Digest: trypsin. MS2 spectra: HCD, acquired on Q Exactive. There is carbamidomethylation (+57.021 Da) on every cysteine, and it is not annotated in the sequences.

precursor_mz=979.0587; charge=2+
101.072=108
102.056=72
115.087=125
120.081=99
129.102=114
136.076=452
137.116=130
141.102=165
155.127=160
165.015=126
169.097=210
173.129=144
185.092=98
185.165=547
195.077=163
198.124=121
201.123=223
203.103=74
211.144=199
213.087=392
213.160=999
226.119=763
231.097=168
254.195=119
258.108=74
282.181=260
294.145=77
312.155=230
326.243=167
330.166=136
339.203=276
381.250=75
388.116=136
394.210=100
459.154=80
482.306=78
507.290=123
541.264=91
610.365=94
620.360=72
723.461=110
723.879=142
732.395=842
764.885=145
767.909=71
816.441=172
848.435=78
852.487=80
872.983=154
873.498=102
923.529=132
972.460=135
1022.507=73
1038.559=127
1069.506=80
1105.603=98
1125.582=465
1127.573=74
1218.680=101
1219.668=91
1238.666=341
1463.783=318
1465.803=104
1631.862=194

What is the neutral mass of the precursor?
Taking the proton mass 1.00728 off the m/z and then multiplying by 2 gives 1956.103 Da.

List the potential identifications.
LVLPAPQISDAELQEVVK(+8), 0.99

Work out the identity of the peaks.
101.072 = imm. Q, 102.056 = imm. E, 137.116 = y1-18, 141.102 = int. PA-28, 155.127 = y1, 169.097 = int. PA, 173.129 = int. IS-28, 185.165 = a2, 198.124 = int. PQ-28, 201.123 = int. IS, 211.144 = int. LP, 213.160 = b2, 226.119 = int. PQ, 254.195 = y2, 258.108 = int. QE, 282.181 = int. LPA, 326.243 = b3, 339.203 = int. PQI, 381.250 = int. VLPA, 394.210 = int. PAPQ, 482.306 = y4, 507.290 = int. PAPQI, 541.264 = int. PQISD, 610.365 = y5, 723.879 = y13-17^2+, 732.395 = y13^2+, 767.909 = y14^2+, 816.441 = y15^2+, 852.487 = y7, 872.983 = y16^2+, 923.529 = y8, 1038.559 = y9, 1125.582 = y10, 1238.666 = y11, 1463.783 = y13, 1631.862 = y15

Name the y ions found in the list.
y1, y2, y4, y5, y7, y8, y9, y10, y11, y13, y14, y15 and y16.

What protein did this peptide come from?
Cell division cycle 5-like protein (CDC5L, Q99459), residues 295 to 312.